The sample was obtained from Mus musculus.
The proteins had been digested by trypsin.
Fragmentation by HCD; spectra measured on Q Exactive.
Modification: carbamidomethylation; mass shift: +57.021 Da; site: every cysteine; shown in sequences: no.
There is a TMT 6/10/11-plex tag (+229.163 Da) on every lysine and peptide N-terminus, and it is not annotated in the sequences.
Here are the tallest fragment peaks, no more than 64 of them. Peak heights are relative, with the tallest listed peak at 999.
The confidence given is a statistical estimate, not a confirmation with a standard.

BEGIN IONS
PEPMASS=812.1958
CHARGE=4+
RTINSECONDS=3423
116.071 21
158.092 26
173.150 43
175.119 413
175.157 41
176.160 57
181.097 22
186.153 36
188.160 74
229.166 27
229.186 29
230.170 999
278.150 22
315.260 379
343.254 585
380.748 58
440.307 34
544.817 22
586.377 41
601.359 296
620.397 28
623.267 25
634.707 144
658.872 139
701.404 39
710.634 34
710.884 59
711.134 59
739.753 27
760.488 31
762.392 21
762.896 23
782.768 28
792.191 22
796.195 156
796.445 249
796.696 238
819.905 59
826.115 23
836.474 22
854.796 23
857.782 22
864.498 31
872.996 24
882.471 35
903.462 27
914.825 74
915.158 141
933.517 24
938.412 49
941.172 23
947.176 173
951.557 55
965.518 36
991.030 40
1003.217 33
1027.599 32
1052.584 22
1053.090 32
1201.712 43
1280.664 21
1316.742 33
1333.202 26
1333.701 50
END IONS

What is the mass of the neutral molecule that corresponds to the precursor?
Taking the proton mass 1.00728 off the m/z and then multiplying by 4 gives 3244.754 Da.

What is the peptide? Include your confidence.
LPPM[Oxidation]SEELSDKIDDLAQEIKDR (firm)

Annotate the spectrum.
175.119 y1
760.488 y4
380.748 y4(2+)
544.817 y7(2+)
1201.712 y8
601.359 y8(2+)
1316.742 y9
658.872 y9(2+)
951.557 y12(2+)
634.707 y12(3+)
1052.584 y14(2+)
739.753 y15(3+)
782.768 y16(3+)
854.796 y18(3+)
343.254 b1
440.307 b2
965.518 b13(2+)
158.092 y1-17
620.397 b4-64
836.474 b6-64
1280.664 b10-64
315.260 a1
796.195 precursor-64(4+)
586.377 internal DKI
701.404 internal DKID
230.170 intact tag
796.445 precursor-64(4+) iso1
796.696 precursor-64(4+) iso2
1053.090 y14(2+) iso1